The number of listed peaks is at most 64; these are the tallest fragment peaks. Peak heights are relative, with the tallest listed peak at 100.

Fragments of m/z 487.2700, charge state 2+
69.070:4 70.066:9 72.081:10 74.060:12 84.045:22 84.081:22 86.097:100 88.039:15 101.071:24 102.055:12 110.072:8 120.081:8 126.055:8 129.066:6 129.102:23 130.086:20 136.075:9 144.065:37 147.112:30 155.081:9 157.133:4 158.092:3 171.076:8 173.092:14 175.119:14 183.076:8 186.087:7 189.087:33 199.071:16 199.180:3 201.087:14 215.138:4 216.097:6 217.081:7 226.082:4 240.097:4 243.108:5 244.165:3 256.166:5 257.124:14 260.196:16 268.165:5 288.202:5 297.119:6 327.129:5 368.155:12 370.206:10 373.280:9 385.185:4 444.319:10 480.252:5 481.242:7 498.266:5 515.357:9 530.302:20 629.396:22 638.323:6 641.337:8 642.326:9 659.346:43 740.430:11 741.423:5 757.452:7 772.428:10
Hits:
* DTQNAALIK | 0.99
Modified residues: none
Precursor error: +1.5 ppm
Explained intensity: 55%
Bonds covered: 7 of 8
Measured neutral mass: 972.525 Da
Identified fragments:
86.097 → L/I immonium
189.087 → a2
147.112 → y1
101.071 → Q immonium
129.102 → y1-H2O
84.081 → K-NH3 immonium
84.045 → Q-NH3 immonium
629.396 → y6
130.086 → y1-NH3
260.196 → y2
199.071 → b2-H2O
88.039 → a1
257.124 → int. NAA
74.060 → T immonium
740.430 → y7-NH3
444.319 → y4
370.206 → int. NAAL
515.357 → y5
373.280 → y3
757.452 → y7
217.081 → b2
327.129 → b3-H2O
256.166 → int. AAL
385.185 → int. QNAA

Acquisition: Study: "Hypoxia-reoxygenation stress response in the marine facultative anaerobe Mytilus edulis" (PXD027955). This sample is of Mytilus edulis origin. Conditions of this sample: material: digestive gland mitochondria; extract: phosphoprotein enrichment; treatment: hypoxia-reoxygenation (10 min anoxia, 15 min reoxygenation). Enzyme used for proteolysis: trypsin. Which instrument? Q Exactive.